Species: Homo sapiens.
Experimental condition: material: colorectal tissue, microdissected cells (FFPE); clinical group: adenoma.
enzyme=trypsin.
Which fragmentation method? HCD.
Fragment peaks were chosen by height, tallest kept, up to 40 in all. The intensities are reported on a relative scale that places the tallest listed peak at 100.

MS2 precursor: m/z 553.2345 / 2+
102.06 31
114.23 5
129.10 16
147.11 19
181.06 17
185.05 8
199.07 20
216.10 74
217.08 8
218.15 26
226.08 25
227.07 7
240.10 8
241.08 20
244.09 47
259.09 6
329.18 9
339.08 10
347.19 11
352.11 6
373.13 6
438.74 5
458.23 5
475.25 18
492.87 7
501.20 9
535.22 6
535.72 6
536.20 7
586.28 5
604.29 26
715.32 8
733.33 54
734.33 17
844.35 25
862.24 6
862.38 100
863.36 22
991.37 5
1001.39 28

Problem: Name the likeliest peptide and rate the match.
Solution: NEEEEQEAK - 99%

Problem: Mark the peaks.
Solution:
y(7)	862.38
a(2)	216.10
y(6)	733.33
b(2)	244.09
imm E	102.06
y(5)	604.29
y(2)	218.15
b(2)-H2O	226.08
y(7)-H2O	844.35
internal EE-H2O	241.08
y(1)	147.11
y(4)	475.25
y(1)-H2O	129.10
y(3)	347.19
y(3)-H2O	329.18
y(6)-H2O	715.32
b(2)-NH3	227.07
b(3)	373.13
internal EE	259.09
y(4)-NH3	458.23
y(5)-H2O	586.28

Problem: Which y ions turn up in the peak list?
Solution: y1, y2, y3, y4, y5, y6 and y7.

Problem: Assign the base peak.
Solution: The peak at m/z 862.38 is y(7): the last 7 residues (EEEQEAK), charge 1+.

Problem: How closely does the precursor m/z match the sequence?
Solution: The mass error is -2.4 ppm, as the calculated m/z is 553.2358.